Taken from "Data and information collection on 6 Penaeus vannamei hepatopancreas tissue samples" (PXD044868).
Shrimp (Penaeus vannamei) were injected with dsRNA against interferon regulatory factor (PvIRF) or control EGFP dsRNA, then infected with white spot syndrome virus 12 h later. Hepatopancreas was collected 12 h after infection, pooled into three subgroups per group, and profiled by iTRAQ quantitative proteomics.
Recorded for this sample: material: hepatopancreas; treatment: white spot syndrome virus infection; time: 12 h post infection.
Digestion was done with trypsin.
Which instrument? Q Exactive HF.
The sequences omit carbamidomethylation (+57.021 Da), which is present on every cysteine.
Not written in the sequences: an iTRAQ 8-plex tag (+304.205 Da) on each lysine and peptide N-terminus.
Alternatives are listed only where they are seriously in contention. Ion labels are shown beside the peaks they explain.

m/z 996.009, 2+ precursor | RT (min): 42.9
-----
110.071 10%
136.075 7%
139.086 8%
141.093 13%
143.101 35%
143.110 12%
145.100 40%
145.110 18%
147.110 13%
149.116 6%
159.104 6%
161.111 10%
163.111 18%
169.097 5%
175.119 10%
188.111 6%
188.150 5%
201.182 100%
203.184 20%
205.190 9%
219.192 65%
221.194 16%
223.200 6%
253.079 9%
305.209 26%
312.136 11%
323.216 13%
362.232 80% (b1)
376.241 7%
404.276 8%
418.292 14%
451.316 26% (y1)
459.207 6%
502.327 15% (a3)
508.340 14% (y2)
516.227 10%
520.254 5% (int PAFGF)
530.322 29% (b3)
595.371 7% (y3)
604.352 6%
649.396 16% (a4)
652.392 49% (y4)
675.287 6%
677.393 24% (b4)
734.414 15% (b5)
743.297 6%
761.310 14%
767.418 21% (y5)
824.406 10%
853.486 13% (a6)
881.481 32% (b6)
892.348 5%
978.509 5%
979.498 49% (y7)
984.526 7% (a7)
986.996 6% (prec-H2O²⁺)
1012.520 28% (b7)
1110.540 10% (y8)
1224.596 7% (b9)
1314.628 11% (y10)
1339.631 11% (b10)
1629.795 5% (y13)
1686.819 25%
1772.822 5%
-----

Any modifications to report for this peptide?
No, there is none to report.

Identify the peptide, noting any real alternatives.
GPAFGFMPDDGSGK 99%